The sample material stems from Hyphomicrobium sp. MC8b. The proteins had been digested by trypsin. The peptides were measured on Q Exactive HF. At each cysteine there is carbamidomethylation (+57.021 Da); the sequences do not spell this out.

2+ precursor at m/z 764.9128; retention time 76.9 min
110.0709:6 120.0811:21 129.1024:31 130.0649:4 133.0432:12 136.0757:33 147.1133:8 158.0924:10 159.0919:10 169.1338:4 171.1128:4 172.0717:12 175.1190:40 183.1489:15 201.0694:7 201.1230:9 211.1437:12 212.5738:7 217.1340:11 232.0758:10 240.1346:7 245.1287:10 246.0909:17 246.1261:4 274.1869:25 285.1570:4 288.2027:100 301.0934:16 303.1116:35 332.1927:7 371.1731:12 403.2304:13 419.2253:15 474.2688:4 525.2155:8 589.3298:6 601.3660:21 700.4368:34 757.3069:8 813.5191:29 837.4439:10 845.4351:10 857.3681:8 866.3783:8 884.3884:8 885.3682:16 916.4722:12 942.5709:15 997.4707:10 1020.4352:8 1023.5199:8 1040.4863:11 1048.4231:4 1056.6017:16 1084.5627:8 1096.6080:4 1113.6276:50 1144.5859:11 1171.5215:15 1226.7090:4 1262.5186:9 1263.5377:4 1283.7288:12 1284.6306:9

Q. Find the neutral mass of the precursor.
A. In daltons, 1527.811, from (m/z − 1.00728) × 2.

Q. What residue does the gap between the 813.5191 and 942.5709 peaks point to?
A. gap=129.0518; residue=glutamate (E); residue mass=129.0426

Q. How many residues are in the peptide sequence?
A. 14 amino acid residues.

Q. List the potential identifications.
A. MNGLGNEIVVVDLR (0.99)

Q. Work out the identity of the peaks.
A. 158.0924 -> y1-NH3, 171.1128 -> internal GL, 172.0717 -> internal NG, 175.1190 -> y1, 246.0909 -> b2, 285.1570 -> internal NGL, 288.2027 -> y2, 303.1116 -> b3, 403.2304 -> y3, 601.3660 -> y5, 700.4368 -> y6, 813.5191 -> y7, 942.5709 -> y8, 1056.6017 -> y9, 1096.6080 -> y10-NH3, 1113.6276 -> y10, 1226.7090 -> y11, 1283.7288 -> y12

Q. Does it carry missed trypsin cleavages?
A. Missed cleavages: none.

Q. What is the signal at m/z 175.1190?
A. m/z 175.1190 represents y1, namely the last residue (R), charge 1+.

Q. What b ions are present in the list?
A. b2 and b3.